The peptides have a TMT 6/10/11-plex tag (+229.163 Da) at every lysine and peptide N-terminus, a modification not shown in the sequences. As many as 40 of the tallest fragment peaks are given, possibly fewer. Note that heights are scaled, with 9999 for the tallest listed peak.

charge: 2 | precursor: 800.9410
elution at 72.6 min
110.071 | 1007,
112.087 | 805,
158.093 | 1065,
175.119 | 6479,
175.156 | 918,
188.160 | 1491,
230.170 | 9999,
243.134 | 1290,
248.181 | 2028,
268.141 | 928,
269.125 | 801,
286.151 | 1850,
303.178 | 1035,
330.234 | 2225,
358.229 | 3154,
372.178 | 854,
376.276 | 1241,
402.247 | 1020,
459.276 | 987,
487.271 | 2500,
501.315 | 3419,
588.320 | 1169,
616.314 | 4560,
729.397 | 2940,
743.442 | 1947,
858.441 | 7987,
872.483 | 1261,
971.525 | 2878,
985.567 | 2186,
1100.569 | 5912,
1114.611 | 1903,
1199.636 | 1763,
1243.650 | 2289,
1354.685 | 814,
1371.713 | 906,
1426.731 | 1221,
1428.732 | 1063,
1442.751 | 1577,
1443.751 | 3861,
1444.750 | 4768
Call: QEEIEIEVVQR
Estimated confidence: near certain, 99%
Modifications: only the fixed ones; Elemental formula: C66[13C]4H118N17[15N]O24; Calculated mass: 1599.8671 Da; Precursor error: +0.2 ppm; Matched intensity: 76%; Cleavages seen: 10 of 10; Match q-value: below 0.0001; Source protein: Flotillin-2 (FLOT2, Q14254); Protein positions: 254-264; Organism: Homo sapiens; Observed mass: 1599.867 Da
Ion assignments: 175.119 (y1), 303.178 (y2), 402.247 (y3), 501.315 (y4), 743.442 (y6), 872.483 (y7), 985.567 (y8), 1114.611 (y9), 1243.650 (y10), 358.229 (b1), 487.271 (b2), 616.314 (b3), 729.397 (b4), 858.441 (b5), 971.525 (b6), 1100.569 (b7), 1199.636 (b8), 158.093 (y1-17), 286.151 (y2-17), 330.234 (a1), 459.276 (a2), 588.320 (a3), 243.134 (int EI), 372.178 (int EEI), 112.087 (imm. R-17), 230.170 (intact tag)

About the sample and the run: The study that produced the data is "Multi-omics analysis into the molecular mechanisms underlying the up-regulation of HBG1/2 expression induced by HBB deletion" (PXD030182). Sample origin: Homo sapiens. Experimental condition: strain: HUDEP2; material: cells; mixed conditions: wild type and HBB knockout. Enzyme used for proteolysis: trypsin. Which instrument and fragmentation? LTQ Orbitrap and HCD.